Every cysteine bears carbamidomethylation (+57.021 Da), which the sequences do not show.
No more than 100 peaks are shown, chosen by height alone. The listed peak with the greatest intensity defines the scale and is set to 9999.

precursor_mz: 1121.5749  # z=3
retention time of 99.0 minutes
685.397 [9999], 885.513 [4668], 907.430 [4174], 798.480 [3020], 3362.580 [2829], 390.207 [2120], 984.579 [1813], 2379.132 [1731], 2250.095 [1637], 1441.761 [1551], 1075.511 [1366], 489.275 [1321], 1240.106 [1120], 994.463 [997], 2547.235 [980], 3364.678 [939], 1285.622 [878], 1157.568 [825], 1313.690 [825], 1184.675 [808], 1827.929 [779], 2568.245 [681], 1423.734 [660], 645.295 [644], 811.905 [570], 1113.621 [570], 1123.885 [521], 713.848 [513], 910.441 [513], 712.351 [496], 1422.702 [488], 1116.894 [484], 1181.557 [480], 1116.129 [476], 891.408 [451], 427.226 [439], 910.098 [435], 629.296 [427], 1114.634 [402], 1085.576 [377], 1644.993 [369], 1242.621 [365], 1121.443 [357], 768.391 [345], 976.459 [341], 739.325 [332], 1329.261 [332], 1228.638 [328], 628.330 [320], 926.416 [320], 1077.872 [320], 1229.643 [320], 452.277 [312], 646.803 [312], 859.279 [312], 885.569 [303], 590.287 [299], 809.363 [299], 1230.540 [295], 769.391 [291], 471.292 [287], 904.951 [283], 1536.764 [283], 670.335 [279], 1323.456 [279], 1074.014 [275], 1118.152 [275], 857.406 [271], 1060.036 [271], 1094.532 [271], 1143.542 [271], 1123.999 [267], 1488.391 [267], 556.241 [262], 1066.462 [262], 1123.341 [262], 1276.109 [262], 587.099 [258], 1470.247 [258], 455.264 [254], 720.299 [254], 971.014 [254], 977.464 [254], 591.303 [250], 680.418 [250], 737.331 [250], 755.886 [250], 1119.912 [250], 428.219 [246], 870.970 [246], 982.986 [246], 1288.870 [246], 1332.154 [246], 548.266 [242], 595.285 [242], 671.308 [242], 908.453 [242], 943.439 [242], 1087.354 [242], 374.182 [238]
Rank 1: NAQLYM[Oxidation]AVSVTDIISGELQEAEVSLPVVSQR [99%]
Modifications: oxidation on M6; Chemical formula: C145H240N38O51S; Matched intensity: 58%; Bonds covered: 16 of 30; Neutral mass: 3361.703 Da; Order not fixed by the main ion series: N1-L4, A7-V8, V10-I13, S15-L18, E20-A21, P26-V27, S29-R31
Ion assignments:
390.207 y3
427.226 b4
489.275 y4
590.287 b5
685.397 y6
720.299 b6-NH3
737.331 b6
798.480 y7
885.513 y8
907.430 b8
971.014 y18^2
976.459 b9-H2O
977.464 b9-H2O+i
984.579 y9
994.463 b9
1075.511 b10-H2O
1113.621 y10
1228.638 y23^2
1313.690 y12
1422.702 b13
1423.734 y13-H2O
1441.761 y13
1827.929 y17
2250.095 b21
2379.132 b22
2547.235 b24-H2O

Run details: The digest was prepared with trypsin. Measured on timsTOF Pro.